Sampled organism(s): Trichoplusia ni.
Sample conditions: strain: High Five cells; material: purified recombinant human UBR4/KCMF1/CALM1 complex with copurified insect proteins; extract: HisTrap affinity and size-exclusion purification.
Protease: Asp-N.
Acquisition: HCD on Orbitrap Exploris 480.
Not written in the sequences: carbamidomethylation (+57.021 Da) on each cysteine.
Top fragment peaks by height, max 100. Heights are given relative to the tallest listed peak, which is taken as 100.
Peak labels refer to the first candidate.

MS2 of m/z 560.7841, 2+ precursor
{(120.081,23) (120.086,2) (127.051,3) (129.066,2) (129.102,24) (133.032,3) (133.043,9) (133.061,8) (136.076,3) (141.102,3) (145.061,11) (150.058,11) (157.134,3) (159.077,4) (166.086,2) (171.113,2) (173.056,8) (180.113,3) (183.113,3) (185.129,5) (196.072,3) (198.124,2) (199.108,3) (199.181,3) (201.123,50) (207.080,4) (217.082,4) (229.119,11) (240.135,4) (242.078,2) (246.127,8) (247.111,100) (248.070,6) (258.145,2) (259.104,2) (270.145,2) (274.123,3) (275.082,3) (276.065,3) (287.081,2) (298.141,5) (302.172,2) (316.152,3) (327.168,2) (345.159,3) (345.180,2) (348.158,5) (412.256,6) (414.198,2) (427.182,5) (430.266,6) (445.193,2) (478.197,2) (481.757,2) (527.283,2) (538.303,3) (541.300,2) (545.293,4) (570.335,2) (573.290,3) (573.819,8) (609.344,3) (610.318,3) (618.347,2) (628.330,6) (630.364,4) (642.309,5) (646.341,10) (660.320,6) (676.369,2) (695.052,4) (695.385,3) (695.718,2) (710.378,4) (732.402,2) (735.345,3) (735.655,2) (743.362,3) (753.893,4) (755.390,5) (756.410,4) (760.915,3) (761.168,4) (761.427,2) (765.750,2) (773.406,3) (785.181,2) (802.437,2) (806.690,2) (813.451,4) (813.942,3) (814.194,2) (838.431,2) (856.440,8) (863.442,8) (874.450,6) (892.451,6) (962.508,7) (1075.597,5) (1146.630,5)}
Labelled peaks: 150.058 [y1 +M], 247.111 [y2 +P], 348.158 [y3 +T], 676.369 [y6 +KSI], 892.451 [y8 +SE], 229.119 [b2 +DL], 316.152 [b3 +S], 445.193 [b4 +E], 573.290 [b5 +K], 660.320 [b6 +S], 773.406 [b7 +I], 874.450 [b8 +T], 298.141 [b3-H2O], 427.182 [b4-H2O], 642.309 [b6-H2O], 755.390 [b7-H2O], 856.440 [b8-H2O], 201.123 [a2], 545.293 [a5], 171.113 [internal TP-CO], 199.108 [internal TP], 217.082 [internal SE], 240.135 [internal EK-H2O], 258.145 [internal EK], 302.172 [internal SIT], 430.266 [internal KSIT]
Candidate sequences:
1) DLSEKSITPM	very high
Modifications: none
Calculated monoisotopic mass: 1119.5482 Da
Mass error: +4.9 ppm
Share of listed intensity explained: 46%
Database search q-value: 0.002
Protein match: 60S ribosomal protein L3 (LOC113506956, A0A7E5WYP5)
Species: Trichoplusia ni
Order not fixed by the main ion series: D1-L2